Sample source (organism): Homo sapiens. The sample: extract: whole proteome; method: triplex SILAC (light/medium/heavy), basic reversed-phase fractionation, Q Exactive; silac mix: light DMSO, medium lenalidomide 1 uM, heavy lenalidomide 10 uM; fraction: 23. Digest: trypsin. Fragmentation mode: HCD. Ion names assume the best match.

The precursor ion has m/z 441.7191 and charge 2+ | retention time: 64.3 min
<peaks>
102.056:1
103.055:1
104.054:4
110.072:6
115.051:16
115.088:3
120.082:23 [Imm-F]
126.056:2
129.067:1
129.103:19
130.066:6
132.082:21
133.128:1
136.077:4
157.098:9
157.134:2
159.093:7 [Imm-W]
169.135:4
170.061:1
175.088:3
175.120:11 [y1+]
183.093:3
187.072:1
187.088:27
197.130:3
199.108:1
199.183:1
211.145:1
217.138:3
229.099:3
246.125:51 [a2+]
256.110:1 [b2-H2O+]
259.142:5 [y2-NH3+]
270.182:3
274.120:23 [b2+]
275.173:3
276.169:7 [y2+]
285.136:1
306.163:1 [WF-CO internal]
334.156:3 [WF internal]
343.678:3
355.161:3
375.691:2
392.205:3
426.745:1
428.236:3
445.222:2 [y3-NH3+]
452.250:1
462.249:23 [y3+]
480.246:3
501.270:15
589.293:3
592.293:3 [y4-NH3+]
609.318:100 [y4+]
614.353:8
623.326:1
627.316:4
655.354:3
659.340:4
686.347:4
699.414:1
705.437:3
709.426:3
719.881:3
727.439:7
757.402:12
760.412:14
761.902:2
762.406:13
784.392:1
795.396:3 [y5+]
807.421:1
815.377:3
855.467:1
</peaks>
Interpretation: SWFWTR (prob. 0.99)
Modifications: none; Chemical formula: C44H55N11O9; Intensity explained: 48%; Backbone bonds with an ion: 5 of 5; Observed mass: 881.424 Da